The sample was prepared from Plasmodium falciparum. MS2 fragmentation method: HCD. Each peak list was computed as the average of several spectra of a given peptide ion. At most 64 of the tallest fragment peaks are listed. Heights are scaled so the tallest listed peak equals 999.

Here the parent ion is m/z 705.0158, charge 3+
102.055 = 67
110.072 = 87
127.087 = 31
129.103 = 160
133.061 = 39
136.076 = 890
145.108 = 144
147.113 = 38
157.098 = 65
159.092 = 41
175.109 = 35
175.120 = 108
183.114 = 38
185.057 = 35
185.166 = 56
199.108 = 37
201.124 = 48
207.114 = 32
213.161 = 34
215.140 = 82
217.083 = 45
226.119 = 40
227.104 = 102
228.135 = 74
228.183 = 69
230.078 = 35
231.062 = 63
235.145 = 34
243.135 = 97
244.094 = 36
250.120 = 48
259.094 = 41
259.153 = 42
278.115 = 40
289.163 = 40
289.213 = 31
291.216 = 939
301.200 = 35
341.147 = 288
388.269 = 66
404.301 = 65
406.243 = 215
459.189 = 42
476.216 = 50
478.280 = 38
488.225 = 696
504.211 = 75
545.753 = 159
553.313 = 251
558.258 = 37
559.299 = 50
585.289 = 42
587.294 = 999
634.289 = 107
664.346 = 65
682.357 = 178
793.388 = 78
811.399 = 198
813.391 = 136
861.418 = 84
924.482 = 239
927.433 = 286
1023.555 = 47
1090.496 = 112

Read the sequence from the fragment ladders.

The precursor ion at m/z 705.0158 carries charge 3+, so its neutral mass is 2112.026 Da.

y series from the C-terminal end, starting value H2O + H+ (19.018):
y1 291.216: +272.198 = K(+144.10)
y2 406.243: +115.027 = D
y3 553.313: +147.070 = F
y4 682.357: +129.044 = E
y5 811.399: +129.042 = E
y6 924.482: +113.083 = L/I
y7 1023.555: +99.073 = V
Difference between MH+ and the last y ion: 1089.48 = a gap that this step does not resolve

b series | from N-terminus | start H+ (1.007):
b1 259.153: +258.146 = N with the terminal +144.10
b3 488.225: +229.072 = tentatively D + N, order unknown
b4 587.294: +99.069 = V
b6 813.391: +226.097 = tentatively E + P, order unknown
b7 927.433: +114.042 = N
b8 1090.496: +163.063 = Y

From these steps alone: (+144.10)-N(229.072 Da)V(226.097 Da)NYVLEEFDK(+144.10). Each L may be isoleucine.

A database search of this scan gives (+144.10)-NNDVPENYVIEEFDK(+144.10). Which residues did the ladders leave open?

Gap 229.072 -> ND (229.070)
Gap 226.097 -> PE (226.095)
Whole peptide: calculated 2112.025 Da, measured 2112.026.

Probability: 0.99
Fragment matches: immonium E (102.055), immonium Y (136.076), whole tag (145.108), VI-28 internal (185.166), PE-28 internal (199.108), VI internal (213.161), IE-28 internal (215.140), PE internal (227.104), ND internal (230.078), IE internal (243.135), EN internal (244.094), NY-28 internal (250.120), EE internal (259.094), b1 (259.153), NY internal (278.115), y1 (291.216), PEN internal (341.147), y2 (406.243), b3 (488.225), PENY internal (504.211), y3 (553.313), a4 (559.299), b4 (587.294), y4-18 (664.346), y4 (682.357), y5-18 (793.388), y5 (811.399), b6 (813.391), y6 (924.482), b7 (927.433), y7 (1023.555), b8 (1090.496)